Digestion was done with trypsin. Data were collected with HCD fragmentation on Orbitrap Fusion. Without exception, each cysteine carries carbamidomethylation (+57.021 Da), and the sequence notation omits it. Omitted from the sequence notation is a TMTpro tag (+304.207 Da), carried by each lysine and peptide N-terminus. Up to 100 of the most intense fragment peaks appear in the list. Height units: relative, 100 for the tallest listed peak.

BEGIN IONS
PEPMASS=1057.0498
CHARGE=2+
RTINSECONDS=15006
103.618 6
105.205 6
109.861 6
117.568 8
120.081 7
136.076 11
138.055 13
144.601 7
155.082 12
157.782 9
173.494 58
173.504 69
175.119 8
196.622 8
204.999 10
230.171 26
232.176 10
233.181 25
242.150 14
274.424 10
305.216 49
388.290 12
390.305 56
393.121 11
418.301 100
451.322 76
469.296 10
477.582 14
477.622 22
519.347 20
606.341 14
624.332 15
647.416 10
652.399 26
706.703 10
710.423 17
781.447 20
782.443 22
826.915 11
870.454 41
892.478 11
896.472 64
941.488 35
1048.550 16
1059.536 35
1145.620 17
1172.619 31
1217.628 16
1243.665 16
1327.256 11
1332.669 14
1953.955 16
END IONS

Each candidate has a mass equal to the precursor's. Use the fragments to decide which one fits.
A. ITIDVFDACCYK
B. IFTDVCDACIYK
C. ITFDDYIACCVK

Pick C, ITFDDYIACCVK.

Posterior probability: 99%
Fragment assignments: 418.30 [b1]; 451.32 [y1]; 896.47 [b5]; 390.31 [a1]; 305.22 [cleaved tag]; 870.45 [y4]; 941.49 [y5]; 1059.54 [b6]; 1172.62 [b7]; 519.35 [b2]; 781.45 [b4]; 710.42 [y3]; 1048.55 [parent-NH3++]; 1243.67 [b8]; 1332.67 [y8]; 136.08 [immonium Y]; 120.08 [immonium F]